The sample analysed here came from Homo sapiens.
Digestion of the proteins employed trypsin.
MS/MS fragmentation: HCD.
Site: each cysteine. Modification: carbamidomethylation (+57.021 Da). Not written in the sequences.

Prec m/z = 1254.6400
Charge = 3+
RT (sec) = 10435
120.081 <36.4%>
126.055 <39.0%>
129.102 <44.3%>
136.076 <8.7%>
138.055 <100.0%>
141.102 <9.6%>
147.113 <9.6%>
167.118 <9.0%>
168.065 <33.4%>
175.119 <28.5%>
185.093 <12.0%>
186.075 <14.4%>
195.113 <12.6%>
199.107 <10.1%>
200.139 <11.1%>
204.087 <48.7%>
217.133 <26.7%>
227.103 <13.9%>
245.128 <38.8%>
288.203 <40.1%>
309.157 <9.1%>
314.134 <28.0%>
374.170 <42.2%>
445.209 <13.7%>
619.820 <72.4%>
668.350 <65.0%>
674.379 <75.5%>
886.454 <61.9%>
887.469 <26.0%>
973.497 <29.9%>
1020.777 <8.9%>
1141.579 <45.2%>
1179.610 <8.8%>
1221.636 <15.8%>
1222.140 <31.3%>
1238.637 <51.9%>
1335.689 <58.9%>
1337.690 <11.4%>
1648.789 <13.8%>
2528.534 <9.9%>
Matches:
1) AKQVVSVVQDEEVGLPFEASPESPPPASPDGVTEIR picked at isotope +1 (fairly confident)
Formula: C165H262N42O58
Theoretical neutral mass: 3759.8843 Da
Bonds covered: 10 of 35
From protein: Protein Niban 2 (NIBAN2, Q96TA1)
Location: 619-654
Species: Homo sapiens
Order not fixed by the main ion series: A1-K2, Q3-S20, P21-S23, P26-A27, P29-D30, G31-E34
Assigned peaks:
Imm-F	120.081
internal PP-CO	167.118
y1	175.119
internal SP	185.093
internal PP	195.113
internal PE-CO	199.107
b2	200.139
internal PF-CO	217.133
internal PE	227.103
internal PF	245.128
y2	288.203
internal SPE	314.134
internal PFE	374.170
internal PFEA	445.209
y12++	619.820
y13++	668.350
y6	674.379
y8	886.454
y9	973.497
y11	1141.579
y12	1238.637
y13	1335.689
y16	1648.789